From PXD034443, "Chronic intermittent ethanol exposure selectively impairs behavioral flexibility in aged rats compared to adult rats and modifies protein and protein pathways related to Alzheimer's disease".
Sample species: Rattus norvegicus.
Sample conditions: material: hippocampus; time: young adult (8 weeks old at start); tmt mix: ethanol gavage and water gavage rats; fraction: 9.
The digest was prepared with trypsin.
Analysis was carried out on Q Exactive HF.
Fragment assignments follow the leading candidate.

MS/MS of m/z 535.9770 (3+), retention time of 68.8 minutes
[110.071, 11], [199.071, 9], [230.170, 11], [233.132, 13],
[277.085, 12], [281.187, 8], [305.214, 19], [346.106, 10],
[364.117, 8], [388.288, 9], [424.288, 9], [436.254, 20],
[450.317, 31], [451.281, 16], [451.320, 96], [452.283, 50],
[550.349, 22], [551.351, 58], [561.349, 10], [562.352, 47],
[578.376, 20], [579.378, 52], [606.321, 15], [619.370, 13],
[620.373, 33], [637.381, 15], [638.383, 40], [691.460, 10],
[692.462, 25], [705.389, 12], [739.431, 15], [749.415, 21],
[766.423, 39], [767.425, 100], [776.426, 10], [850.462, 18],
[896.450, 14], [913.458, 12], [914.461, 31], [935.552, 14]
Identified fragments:
ion	m/z
int. EM[Oxidation]	277.085
cleaved tag	305.214
int. SEM[Oxidation]-H2O	346.106
int. SEM[Oxidation]	364.117
a1	424.288
y1	451.320
b1	452.283
b2	551.351
y2-NH3	562.352
y2	579.378
b3-H2O	620.373
b3	638.383
y3	692.462
a4	739.431
b4-H2O	749.415
b4	767.425
b5-CH4SO	850.462
b5-H2O	896.450
b5	914.461
Rank 1: [TMTpro]-FVSEM[Oxidation]LQK[TMTpro] (99%)
Modified residues: a TMTpro tag on the N-terminus, oxidation on M5 and a TMTpro tag on K8
Monoisotopic mass: 1604.9093 Da
Matched intensity: 67%
Bonds covered: 7 of 7
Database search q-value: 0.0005
Source protein: Guanine deaminase (Gda, Q9WTT6)